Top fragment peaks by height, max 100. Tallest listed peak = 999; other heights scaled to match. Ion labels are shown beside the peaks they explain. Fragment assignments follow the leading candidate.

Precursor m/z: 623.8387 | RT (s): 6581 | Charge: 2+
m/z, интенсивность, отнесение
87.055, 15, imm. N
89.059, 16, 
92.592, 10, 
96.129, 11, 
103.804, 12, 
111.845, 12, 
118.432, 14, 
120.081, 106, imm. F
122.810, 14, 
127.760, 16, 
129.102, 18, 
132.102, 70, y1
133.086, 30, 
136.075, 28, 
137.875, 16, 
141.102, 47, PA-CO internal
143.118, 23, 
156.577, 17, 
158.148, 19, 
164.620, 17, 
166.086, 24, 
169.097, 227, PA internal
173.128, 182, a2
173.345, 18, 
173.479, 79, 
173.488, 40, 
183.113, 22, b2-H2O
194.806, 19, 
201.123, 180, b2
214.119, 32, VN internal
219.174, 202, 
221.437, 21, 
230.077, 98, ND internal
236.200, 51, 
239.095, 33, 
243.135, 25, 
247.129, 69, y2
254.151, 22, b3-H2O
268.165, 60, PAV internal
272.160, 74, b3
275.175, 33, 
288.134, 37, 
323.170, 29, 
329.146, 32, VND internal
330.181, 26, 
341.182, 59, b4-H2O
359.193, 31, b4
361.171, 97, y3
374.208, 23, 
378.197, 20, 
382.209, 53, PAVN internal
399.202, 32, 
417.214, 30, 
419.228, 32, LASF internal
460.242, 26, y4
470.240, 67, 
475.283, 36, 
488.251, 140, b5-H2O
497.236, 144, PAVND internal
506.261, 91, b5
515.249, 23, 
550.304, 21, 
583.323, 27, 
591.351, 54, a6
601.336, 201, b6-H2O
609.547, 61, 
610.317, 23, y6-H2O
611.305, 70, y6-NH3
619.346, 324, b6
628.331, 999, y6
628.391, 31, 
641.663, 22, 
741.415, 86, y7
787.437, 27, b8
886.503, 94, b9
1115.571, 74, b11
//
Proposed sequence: SLASFIPAVNDL
ID confidence: 0.99
Mods: none; Elemental formula: C57H91N13O18; Precursor error: +1.9 ppm; Intensity explained: 75%; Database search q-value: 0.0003; Observed mass: 1245.663 Da

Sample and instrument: The sample originates from Homo sapiens. Sample conditions: run type: fraction series; strain: SK-N-MC expressing HLA-A*02:01; material: cells; health: Ewing sarcoma; treatment: interferon gamma; dose: 100 IU/mL; time: 24 h; extract: HLA class I peptides (bb7.2 immunoprecipitation); fraction: 2. These are peptides measured without any protease digest. How were the spectra acquired? On Orbitrap Fusion, using HCD.